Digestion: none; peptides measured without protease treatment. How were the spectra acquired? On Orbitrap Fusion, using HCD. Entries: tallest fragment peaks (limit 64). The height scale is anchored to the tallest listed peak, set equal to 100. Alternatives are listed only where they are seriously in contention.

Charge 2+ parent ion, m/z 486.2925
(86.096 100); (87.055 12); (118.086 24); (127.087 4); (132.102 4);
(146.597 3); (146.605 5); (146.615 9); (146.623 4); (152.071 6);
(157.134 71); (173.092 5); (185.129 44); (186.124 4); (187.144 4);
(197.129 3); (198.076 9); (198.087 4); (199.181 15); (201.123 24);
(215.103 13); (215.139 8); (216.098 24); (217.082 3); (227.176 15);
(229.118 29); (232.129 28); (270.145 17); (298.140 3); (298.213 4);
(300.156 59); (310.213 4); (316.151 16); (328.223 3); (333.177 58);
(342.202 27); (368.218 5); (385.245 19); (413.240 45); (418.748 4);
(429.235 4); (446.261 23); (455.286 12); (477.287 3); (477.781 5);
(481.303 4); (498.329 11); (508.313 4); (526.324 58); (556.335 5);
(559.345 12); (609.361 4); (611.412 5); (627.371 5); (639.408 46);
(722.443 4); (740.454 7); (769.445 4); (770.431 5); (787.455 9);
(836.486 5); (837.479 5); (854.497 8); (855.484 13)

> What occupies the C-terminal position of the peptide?
That is valine (V).

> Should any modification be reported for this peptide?
Negative.

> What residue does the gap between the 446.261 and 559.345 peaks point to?
The gap is 113.084, which matches leucine or isoleucine (L/I), residue mass 113.084.

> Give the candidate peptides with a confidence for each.
ALDILITNV
Reliability: almost certain, 99%

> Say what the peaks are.
imm. L/I 86.10
imm. N 87.06
y1 118.09
a2 157.13
b2 185.13
internal IT-CO 187.14
internal IT-H2O 197.13
internal TN-H2O 198.09
internal IL-CO 199.18
internal LD-CO 201.12
y2-NH3 215.10
internal IT 215.14
internal TN 216.10
internal IL 227.18
internal LD 229.12
y2 232.13
b3 300.16
internal LIT-H2O 310.21
y3-NH3 316.15
internal LIT 328.22
y3 333.18
internal LDI 342.20
a4 385.25
b4 413.24
y4-NH3 429.24
y4 446.26
internal LDIL 455.29
p-H2O^2+ 477.29
p-NH3^2+ 477.78
a5 498.33
b5-H2O 508.31
b5 526.32
y5 559.35
a6 611.41
b6 639.41
b7-H2O 722.44
b7 740.45
y7-H2O 769.45
y7-NH3 770.43
y7 787.46
b8-H2O 836.49
b8-NH3 837.48
b8 854.50

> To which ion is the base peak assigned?
mz=86.096; ion=imm. L/I; description=the immonium ion of leucine or isoleucine

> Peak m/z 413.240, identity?
That peak, m/z 413.240, is b4: the first 4 residues (ALDI), charge 1+.

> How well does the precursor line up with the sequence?
Using the theoretical m/z of 486.2922, one obtains an error of +0.6 ppm.